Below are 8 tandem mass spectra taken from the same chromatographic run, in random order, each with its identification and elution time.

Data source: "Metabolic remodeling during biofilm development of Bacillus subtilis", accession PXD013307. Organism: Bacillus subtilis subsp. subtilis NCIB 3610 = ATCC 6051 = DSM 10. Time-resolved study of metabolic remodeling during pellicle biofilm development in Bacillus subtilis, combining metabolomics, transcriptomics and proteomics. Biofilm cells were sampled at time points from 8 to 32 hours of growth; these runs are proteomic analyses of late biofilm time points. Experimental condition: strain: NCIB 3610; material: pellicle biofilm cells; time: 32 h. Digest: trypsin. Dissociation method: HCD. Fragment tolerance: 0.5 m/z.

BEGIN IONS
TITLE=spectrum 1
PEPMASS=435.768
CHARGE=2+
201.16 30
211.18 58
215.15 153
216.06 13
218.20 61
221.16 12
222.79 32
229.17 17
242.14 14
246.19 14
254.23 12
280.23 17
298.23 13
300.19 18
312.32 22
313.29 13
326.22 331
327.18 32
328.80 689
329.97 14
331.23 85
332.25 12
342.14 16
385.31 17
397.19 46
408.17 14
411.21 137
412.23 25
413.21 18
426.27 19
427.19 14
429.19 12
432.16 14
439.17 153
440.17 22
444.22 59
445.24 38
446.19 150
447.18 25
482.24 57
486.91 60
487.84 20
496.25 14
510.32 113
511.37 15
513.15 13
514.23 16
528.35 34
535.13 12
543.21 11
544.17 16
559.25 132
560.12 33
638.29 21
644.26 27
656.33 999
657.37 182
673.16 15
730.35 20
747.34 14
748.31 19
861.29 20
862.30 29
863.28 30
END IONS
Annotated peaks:
| m/z | ion |
|---|---|
| 218.20 | y2 +AK |
| 331.23 | y3 +I |
| 446.19 | y4 +D |
| 559.25 | y5 +L |
| 656.33 | y6 +P |
| 328.80 | y6^2 |
| 215.15 | b2 +TL |
| 201.16 | y2-17 |
| 638.29 | y6-18 |
| 447.18 | y4 isotope |
| 560.12 | y5 isotope |
| 657.37 | y6 isotope |
Assignment: TLPLDIAK
Confidence in the match: confident
RT: 38.1 min

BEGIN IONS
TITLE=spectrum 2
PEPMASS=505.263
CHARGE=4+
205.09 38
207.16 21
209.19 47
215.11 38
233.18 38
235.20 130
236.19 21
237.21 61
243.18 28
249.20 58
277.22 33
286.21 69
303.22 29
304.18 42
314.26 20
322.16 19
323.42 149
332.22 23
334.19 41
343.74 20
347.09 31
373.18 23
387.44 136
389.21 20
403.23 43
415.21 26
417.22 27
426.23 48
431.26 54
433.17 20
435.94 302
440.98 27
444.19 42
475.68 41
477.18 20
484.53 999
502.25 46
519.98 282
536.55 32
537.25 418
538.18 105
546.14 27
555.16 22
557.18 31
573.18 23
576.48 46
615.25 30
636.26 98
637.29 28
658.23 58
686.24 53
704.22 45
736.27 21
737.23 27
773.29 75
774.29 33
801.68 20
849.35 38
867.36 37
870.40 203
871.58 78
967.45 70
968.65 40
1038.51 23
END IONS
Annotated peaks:
| m/z | ion |
|---|---|
| 303.22 | y3 +GAR |
| 537.25 | y5 +PH |
| 636.26 | y6 +V |
| 773.29 | y7 +H |
| 387.44 | y7^2 |
| 870.40 | y8 +P |
| 435.94 | y8^2 |
| 967.45 | y9 +P |
| 484.53 | y9^2 |
| 323.42 | y9^3 |
| 1038.51 | y10 +A |
| 519.98 | y10^2 |
| 304.18 | b3 +MTA |
| 417.22 | b4 +L |
| 546.14 | b5 +E |
| 704.22 | b7 +SA |
| 867.36 | b8 +Y |
| 686.24 | b7-18 |
| 205.09 | a2 |
| 538.18 | y5 isotope |
| 637.29 | y6 isotope |
| 774.29 | y7 isotope |
| 871.58 | y8 isotope |
Assignment: MTALESAYIAPPHVPHGAR
Confidence in the match: confident
RT: 36.3 min

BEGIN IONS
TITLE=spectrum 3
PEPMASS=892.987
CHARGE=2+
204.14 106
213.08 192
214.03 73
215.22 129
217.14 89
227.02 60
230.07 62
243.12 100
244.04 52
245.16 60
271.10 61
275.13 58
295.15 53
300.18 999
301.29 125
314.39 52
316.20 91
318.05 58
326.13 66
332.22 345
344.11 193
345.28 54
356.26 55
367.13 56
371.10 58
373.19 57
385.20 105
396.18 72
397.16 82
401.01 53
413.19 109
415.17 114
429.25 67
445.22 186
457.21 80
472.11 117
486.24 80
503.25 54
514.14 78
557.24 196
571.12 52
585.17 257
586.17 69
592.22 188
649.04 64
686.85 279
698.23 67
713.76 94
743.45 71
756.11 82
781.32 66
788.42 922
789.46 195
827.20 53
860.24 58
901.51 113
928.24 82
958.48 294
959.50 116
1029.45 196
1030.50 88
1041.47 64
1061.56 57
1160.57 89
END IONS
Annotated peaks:
| m/z | ion |
|---|---|
| 204.14 | y2 +GK |
| 275.13 | y3 +A |
| 332.22 | y4 +G |
| 445.22 | y5 +I |
| 592.22 | y6 +F |
| 788.42 | y8 +PV |
| 901.51 | y9 +L |
| 958.48 | y10 +G |
| 1029.45 | y11 +A |
| 1160.57 | y12 +M |
| 686.85 | y14^2 +PD |
| 743.45 | y15^2 +L |
| 300.18 | b3 +GIE |
| 413.19 | b4 +L |
| 396.18 | b4-17 |
| 385.20 | a4 |
| 789.46 | y8 isotope |
| 959.50 | y10 isotope |
| 1030.50 | y11 isotope |
Assignment: GIELPDMAGLPVFIGAGK
Confidence in the match: confident
RT: 63.9 min

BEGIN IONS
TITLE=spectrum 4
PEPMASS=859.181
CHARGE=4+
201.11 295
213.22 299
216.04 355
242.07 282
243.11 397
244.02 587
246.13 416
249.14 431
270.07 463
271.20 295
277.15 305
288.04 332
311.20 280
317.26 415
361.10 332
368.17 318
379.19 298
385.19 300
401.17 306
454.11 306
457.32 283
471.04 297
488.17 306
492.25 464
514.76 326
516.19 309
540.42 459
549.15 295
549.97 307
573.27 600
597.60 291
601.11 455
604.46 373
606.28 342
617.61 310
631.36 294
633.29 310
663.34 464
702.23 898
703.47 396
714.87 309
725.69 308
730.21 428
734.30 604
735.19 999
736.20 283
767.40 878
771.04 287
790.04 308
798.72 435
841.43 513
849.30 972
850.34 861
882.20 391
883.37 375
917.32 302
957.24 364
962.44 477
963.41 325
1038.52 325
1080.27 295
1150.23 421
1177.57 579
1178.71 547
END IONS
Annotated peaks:
| m/z | ion |
|---|---|
| 246.13 | y2 +AR |
| 317.26 | y3 +A |
| 573.27 | y5 +QQ |
| 702.23 | y6 +E |
| 849.30 | y7 +F |
| 962.44 | y8 +L |
| 1177.57 | y10 +SQ |
| 379.19 | b3 +HQL |
| 492.25 | b4 +L |
| 606.28 | b5 +N |
| 368.17 | b6^2 +E |
| 549.15 | b9^2 +FNT |
| 734.30 | b13^2 |
| 963.41 | y8 isotope |
Assignment: HQLLNEFNTGQANQYGVQTISQLFEQQAAR
Confidence in the match: confident
RT: 56.3 min

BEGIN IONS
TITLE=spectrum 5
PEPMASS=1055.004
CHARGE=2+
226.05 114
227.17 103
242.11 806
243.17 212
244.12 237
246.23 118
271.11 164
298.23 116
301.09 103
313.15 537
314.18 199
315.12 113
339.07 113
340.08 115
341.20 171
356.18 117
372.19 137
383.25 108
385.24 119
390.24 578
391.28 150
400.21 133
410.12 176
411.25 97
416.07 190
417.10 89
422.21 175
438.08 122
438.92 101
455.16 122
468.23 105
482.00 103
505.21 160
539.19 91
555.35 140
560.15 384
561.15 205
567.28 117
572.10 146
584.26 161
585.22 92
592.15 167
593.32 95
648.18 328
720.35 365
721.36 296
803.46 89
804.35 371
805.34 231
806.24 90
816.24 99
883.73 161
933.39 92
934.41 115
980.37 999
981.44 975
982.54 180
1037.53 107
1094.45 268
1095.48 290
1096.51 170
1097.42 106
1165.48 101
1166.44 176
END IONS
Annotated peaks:
| m/z | ion |
|---|---|
| 246.23 | y2 +VK |
| 390.24 | y4 +GS |
| 560.15 | y6 +GL |
| 720.35 | y7 +C[Carbamidomethyl] |
| 980.37 | y9 +PY |
| 1094.45 | y10 +N |
| 1165.48 | y11 +A |
| 934.41 | y18^2 |
| 242.11 | b3 +ALG |
| 341.20 | b4 +V |
| 455.16 | b5 +N |
| 584.26 | b6 +E |
| 372.19 | y4-18 |
| 567.28 | b6-17 |
| 313.15 | a4 |
| 391.28 | y4 isotope |
Assignment: ALGVNEGDTSANPYC[Carbamidomethyl]GLGSVK
Confidence in the match: confident
RT: 38.1 min

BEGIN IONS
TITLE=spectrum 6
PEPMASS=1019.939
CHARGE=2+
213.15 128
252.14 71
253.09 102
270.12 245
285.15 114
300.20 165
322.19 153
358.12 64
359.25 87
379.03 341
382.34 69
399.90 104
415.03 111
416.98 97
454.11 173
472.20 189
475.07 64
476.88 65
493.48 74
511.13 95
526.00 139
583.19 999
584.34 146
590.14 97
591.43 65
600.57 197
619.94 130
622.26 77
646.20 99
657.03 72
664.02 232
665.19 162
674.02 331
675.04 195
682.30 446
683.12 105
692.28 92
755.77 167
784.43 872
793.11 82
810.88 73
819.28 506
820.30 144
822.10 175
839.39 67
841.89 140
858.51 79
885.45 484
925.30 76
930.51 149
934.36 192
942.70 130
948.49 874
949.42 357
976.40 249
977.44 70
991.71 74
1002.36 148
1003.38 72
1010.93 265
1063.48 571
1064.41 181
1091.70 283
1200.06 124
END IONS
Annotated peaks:
| m/z | ion |
|---|---|
| 322.19 | y2 +FR |
| 379.03 | y3 +G |
| 583.19 | y5 +GF |
| 682.30 | y6 +V |
| 819.28 | y7 +H |
| 948.49 | y8 +E |
| 1063.48 | y9 +D |
| 755.77 | y12^2 +YFH |
| 784.43 | y13^2 +G |
| 841.89 | y14^2 +D |
| 885.45 | y15^2 +S |
| 991.71 | y17^2 +PD |
| 270.12 | b3 +GPD |
| 472.20 | b5 +SD |
| 692.28 | b7 +GY |
| 839.39 | b8 +F |
| 976.40 | b9 +H |
| 930.51 | y8-18 |
| 252.14 | b3-18 |
| 253.09 | b3-17 |
| 454.11 | b5-18 |
| 511.13 | b6-18 |
| 1010.93 | precursor-18^2 |
| 584.34 | y5 isotope |
| 683.12 | y6 isotope |
| 820.30 | y7 isotope |
| 949.42 | y8 isotope |
| 977.44 | b9 isotope |
| 1064.41 | y9 isotope |
Assignment: GPDSDGYFHDEHVGFGFR
Confidence in the match: confident
RT: 38.6 min

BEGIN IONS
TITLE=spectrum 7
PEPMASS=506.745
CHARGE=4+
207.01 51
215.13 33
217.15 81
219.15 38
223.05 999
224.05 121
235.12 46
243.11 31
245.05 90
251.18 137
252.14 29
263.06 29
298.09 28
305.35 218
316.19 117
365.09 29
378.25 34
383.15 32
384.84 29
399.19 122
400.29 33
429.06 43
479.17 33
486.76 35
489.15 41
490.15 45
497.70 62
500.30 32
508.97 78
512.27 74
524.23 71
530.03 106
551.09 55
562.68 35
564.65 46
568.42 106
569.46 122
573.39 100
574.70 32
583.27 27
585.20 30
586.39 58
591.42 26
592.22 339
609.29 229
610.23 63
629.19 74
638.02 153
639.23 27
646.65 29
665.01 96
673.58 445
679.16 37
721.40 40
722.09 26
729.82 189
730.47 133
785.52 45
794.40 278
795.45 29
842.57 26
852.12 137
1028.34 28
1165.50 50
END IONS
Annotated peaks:
| m/z | ion |
|---|---|
| 399.19 | y3 +SHR |
| 512.27 | y4 +L |
| 609.29 | y5 +P |
| 305.35 | y5^2 |
| 508.97 | y8^2 +RNH |
| 573.39 | y9^2 +E |
| 638.02 | y10^2 +E |
| 673.58 | y11^2 +A |
| 729.82 | y12^2 +L |
| 794.40 | y13^2 +E |
| 530.03 | y13^3 |
| 852.12 | y14^2 +D |
| 568.42 | y14^3 |
| 592.22 | y15^3 +A |
| 251.18 | b2 +SY |
| 679.16 | b6 |
| 223.05 | a2 |
| 400.29 | y3 isotope |
| 610.23 | y5 isotope |
Assignment: SYADELAEERNHPLSHR
Confidence in the match: confident
RT: 25.8 min

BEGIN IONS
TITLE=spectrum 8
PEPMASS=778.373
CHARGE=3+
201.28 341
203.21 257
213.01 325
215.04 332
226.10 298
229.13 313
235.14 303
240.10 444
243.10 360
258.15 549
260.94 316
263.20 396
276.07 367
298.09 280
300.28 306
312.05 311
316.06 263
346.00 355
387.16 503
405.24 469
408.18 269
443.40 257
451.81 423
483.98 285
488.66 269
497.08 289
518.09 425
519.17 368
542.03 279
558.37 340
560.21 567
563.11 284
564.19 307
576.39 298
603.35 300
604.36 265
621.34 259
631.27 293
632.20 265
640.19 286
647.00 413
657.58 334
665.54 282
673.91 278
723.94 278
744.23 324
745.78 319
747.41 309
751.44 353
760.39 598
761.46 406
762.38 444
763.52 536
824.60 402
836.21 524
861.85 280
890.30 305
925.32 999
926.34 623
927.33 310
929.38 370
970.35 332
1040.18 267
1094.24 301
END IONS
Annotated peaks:
| m/z | ion |
|---|---|
| 276.07 | y2 +EK |
| 405.24 | y3 +E |
| 631.27 | y5 +LI |
| 316.06 | y5^2 |
| 762.38 | y6 +M |
| 300.28 | b3 +TTP |
| 387.16 | b4 +S |
| 1094.24 | b18^2 |
| 203.21 | y3^2 or b2 |
| 518.09 | y4 or b5 |
| 925.32 | y7 or b8 |
Assignment: TTPSMEDYIEQIYMLIEEK
Confidence in the match: confident
RT: 74.5 min